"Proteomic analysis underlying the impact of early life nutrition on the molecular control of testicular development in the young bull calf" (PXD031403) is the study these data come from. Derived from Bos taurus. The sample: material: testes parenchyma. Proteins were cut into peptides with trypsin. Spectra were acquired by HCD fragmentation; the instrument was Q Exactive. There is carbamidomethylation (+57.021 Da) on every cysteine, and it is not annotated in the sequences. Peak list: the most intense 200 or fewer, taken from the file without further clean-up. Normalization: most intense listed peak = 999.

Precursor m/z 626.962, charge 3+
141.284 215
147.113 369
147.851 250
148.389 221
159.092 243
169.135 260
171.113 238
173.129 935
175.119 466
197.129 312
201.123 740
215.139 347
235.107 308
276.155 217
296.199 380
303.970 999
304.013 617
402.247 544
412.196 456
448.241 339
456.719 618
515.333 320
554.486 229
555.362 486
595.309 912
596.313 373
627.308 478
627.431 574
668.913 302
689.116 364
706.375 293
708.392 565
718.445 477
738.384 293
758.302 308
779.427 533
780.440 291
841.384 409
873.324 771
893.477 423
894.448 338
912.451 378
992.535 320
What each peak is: 147.113 [y1], 448.241 [y4], 595.309 [y5], 708.392 [y6], 779.427 [y7], 893.477 [y8], 758.302 [b6], 873.324 [b7], 201.123 [y2-NH3], 596.313 [y5 isotope]
Best candidate: ECHSMLDINALFTEAK [confident, 99%]
Calculated mass: 1877.8652 Da
Backbone bonds with an ion: 8 of 15
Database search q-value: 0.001
Protein: Biogenesis of lysosome-related organelles complex 1 subunit 6 (BLOC1S6, Q08DU8)
Residues: 94-109
Measured neutral mass: 1877.864 Da